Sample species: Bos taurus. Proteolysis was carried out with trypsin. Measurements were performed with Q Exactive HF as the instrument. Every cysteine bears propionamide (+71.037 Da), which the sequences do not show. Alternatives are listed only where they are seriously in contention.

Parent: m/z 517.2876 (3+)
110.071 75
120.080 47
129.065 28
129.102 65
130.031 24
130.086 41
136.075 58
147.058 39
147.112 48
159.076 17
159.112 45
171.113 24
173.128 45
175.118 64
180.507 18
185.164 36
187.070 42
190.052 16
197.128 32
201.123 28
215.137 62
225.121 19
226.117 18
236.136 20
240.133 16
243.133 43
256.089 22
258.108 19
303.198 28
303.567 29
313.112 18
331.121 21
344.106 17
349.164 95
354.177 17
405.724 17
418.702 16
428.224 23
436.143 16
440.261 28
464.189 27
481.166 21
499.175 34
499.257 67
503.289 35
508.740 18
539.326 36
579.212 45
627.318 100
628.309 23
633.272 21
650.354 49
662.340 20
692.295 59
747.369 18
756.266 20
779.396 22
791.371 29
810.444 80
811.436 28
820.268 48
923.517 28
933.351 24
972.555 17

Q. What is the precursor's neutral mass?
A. A neutral mass of 1548.841 Da follows from (m/z − 1.00728) × 3.

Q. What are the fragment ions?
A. y1 +K (147.112), y3 +GV (303.198), y4 +H (440.261), y5 +V (539.326), y8 +GDV (810.444), y8++ (405.724), y9 +L (923.517), b4 (428.224), b5 +A (499.257), b6 +Q (627.318), y1-H2O (129.102), y1-NH3 (130.086), b8-H2O (779.396), H immonium (110.071)

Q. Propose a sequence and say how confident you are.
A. GRDVAQLGDVVHGVK
Match probability: 99%

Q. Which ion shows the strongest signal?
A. At m/z 627.318 the ion is b6, which denotes the first 6 residues (GRDVAQ), charge 1+.

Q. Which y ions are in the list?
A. y1, y3, y4, y5, y8 and y9.